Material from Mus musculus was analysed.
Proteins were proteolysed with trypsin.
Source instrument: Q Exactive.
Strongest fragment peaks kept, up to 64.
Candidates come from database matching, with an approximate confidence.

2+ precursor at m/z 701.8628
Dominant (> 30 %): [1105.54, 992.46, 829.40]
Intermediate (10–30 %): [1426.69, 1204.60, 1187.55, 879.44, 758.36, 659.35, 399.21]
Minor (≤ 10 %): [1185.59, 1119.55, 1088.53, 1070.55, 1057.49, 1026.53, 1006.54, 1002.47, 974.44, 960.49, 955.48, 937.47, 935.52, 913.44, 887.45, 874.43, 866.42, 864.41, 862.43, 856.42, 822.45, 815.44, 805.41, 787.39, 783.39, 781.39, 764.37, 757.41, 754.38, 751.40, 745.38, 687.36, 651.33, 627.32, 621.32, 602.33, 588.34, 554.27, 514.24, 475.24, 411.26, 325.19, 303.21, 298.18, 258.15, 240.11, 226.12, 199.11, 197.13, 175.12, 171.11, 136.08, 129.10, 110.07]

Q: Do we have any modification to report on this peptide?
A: No.

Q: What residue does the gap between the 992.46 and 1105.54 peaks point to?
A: Gap 113.08: leucine or isoleucine (L/I), residue mass 113.08.

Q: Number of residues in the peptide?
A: 12 residues in total.

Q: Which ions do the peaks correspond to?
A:
y1 +R: 175.12
y3 +HS: 399.21
y4 +D: 514.24
y5 +L: 627.32
y6 +M: 758.36
y7 +A: 829.40
y8 +Y: 992.46
y9 +L: 1105.54
b2 +TP: 199.11
b3 +V: 298.18
b4 +L: 411.26
y9-NH3: 1088.53
a2: 171.11
int. PV: 197.13
Imm-H: 110.07
Imm-Y: 136.08

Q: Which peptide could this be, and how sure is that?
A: TPVLYAMLDHSR - firm

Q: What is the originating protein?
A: Myelin protein P0 (Mpz, P27573), residues 216 to 227.